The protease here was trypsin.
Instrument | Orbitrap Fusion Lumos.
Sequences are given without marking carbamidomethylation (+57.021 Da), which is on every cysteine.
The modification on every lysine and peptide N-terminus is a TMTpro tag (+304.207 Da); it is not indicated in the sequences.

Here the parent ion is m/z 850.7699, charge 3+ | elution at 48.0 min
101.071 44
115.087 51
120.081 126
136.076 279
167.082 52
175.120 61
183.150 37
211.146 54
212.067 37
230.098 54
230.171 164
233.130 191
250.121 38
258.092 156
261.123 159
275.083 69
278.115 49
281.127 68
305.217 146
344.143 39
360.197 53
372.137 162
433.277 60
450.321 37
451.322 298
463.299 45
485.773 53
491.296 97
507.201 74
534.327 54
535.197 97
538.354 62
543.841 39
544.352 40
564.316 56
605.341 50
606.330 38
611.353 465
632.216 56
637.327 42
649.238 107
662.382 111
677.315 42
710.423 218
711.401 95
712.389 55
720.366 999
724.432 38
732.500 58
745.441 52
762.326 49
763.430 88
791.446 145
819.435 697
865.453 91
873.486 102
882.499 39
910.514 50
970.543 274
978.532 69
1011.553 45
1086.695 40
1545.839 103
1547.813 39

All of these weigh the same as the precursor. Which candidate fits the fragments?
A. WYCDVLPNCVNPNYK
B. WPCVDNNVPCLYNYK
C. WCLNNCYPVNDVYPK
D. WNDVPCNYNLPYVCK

(D)
How many b and y ions does each candidate match? 2 for A, 2 for B, 2 for C and 10 for D.

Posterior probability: 99%
Assignments: 451.322 y1 +K; 611.353 y2 +C; 710.423 y3 +V; 873.486 y4 +Y; 970.543 y5 +P; 485.773 y5^2+; 491.296 b1 +W; 605.341 b2 +N; 720.366 b3 +D; 819.435 b4 +V; 463.299 a1; 791.446 a4; 183.150 int(LP-CO); 211.146 int(LP); 230.098 int(PC-CO); 233.130 int(PY-CO); 250.121 int(NY-CO); 258.092 int(PC); 261.123 int(PY); 275.083 int(CN); 278.115 int(NY); 372.137 int(PCN); 535.197 int(PCNY); 762.326 int(PCNYNL); 136.076 Imm-Y; 305.217 whole tag